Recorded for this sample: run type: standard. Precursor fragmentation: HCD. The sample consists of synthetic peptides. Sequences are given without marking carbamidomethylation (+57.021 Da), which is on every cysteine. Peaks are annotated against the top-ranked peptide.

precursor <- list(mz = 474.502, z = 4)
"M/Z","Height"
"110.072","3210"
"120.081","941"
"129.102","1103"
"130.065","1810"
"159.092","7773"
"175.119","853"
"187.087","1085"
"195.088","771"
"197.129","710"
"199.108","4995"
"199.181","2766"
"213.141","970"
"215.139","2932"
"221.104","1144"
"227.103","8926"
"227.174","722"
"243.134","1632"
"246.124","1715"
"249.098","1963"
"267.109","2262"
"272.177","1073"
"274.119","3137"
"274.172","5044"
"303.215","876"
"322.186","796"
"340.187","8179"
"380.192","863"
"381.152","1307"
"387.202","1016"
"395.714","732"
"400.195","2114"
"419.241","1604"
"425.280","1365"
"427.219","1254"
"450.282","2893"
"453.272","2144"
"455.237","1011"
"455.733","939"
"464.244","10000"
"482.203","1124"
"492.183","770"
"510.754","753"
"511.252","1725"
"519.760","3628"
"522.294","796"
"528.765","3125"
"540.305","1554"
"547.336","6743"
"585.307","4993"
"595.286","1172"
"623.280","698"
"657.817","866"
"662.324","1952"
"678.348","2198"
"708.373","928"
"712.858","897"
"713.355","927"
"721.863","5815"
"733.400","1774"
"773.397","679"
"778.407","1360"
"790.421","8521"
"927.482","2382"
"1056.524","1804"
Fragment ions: 303.215 (y2 +RK) | 450.282 (y3 +F) | 547.336 (y4 +P) | 274.172 (y4^2) | 733.400 (y6 +GE) | 790.421 (y7 +G) | 395.714 (y7^2) | 927.482 (y8 +H) | 464.244 (y8^2) | 1056.524 (y9 +E) | 528.765 (y9^2) | 585.307 (y10^2 +I) | 678.348 (y11^2 +W) | 721.863 (y12^2 +S) | 778.407 (y13^2 +I) | 227.103 (b2 +PE) | 340.187 (b3 +L) | 453.272 (b4 +I) | 540.305 (b5 +S) | 129.102 (y1-H2O) | 773.397 (y7-NH3) | 387.202 (y7-NH3^2) | 455.237 (y8-H2O^2) | 455.733 (y8-NH3^2) | 519.760 (y9-H2O^2) | 712.858 (y12-H2O^2) | 713.355 (y12-NH3^2) | 522.294 (b5-H2O) | 708.373 (b6-H2O) | 199.108 (a2) | 195.088 (int(HG)) | 199.181 (int(LI-CO)) | 215.139 (int(EL-CO)) | 227.174 (int(LI)) | 243.134 (int(EL)) | 246.124 (int(SW-CO)) | 249.098 (int(EH-H2O)) | 267.109 (int(EH)) | 274.119 (int(SW)) | 380.192 (int(IEH)) | 381.152 (int(EHGG)) | 110.072 (immonium H) | 120.081 (immonium F) | 159.092 (immonium W)
Candidate: PELISWIEHGGEPFRK [0.99]
Mods: none | Chemical formula: C88H131N23O24 | Theoretical neutral mass: 1893.9737 Da | Share of listed intensity explained: 84% | Measured neutral mass: 1893.979 Da